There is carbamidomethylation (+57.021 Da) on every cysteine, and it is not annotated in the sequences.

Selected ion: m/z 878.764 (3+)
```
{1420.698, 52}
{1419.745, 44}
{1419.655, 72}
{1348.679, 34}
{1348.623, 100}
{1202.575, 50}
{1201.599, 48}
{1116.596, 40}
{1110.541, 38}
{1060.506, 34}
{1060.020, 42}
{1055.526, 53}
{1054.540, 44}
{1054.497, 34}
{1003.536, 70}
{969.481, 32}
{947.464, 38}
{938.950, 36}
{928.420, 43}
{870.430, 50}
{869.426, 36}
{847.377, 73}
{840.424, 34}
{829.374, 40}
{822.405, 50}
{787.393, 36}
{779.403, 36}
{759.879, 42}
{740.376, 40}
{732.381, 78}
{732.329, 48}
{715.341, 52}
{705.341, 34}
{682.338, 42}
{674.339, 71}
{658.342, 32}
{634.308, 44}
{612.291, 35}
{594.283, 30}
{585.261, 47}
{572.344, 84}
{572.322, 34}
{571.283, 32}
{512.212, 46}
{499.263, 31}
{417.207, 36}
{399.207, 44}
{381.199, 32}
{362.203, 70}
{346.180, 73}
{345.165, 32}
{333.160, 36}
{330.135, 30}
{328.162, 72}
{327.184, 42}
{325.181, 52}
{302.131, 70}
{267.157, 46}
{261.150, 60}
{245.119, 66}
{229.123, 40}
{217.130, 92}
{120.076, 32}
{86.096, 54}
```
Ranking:
- GLPFTATAEEVVAFFGQHCPITGGK (prob. 90%)
Modified residues: only the fixed ones; Bond coverage: 10 of 24
Assignments: {"y(12)": 1348.62, "y(6)": 572.34, "y(7)": 732.38, "y(4)": 362.20, "immonium L/I": 86.10, "y(7)-NH3": 715.34, "b(9)-H2O": 870.43, "y(11)": 1201.60, "y(14) 2+": 759.88, "y(20) 2+": 1060.02, "y(21) 2+": 1110.54, "y(8)": 869.43, "y(10)": 1054.50}

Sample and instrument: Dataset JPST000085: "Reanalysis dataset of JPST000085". Source species: Homo sapiens. Sample details: strain: 585A1 induced pluripotent stem cell line; material: cells. Protein digestion was performed with trypsin. Instrument of acquisition: TripleTOF 5600.